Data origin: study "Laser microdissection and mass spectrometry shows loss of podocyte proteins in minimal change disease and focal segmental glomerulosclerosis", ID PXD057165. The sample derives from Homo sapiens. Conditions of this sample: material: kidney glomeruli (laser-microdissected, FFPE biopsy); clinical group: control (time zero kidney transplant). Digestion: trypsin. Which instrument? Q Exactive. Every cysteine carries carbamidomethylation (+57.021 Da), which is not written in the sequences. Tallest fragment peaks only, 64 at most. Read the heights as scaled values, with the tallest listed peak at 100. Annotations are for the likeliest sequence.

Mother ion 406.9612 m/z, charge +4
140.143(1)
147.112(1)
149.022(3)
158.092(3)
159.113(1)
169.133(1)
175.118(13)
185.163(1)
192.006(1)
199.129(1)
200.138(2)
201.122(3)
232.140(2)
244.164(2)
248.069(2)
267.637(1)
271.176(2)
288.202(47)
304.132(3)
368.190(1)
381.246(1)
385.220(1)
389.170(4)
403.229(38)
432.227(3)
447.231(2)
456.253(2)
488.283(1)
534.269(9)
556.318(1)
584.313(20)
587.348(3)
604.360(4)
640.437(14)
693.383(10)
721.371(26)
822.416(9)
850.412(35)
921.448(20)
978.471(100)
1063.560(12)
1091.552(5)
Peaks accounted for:
- 175.12: y1
- 288.20: y2
- 403.23: y3
- 534.27: y4
- 267.64: y4 2+
- 385.22: b3
- 456.25: b4
- 584.31: b5
- 721.37: b6
- 850.41: b7
- 921.45: b8
- 978.47: b9
- 1091.55: b10
- 158.09: y1-NH3
- 271.18: y2-NH3
- 368.19: b3-NH3
- 556.32: a5
- 822.42: a7
- 1063.56: a10
Potential peptides:
  DRLAQHEAGLMDLR | 99%
Chemical formula: C67H113N23O22S
Backbone bonds with an ion: 11 of 13
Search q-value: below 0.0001
From protein: Laminin subunit alpha-5 (LAMA5, O15230)
Protein positions: 2372-2385
Precursor neutral mass: 1623.816 Da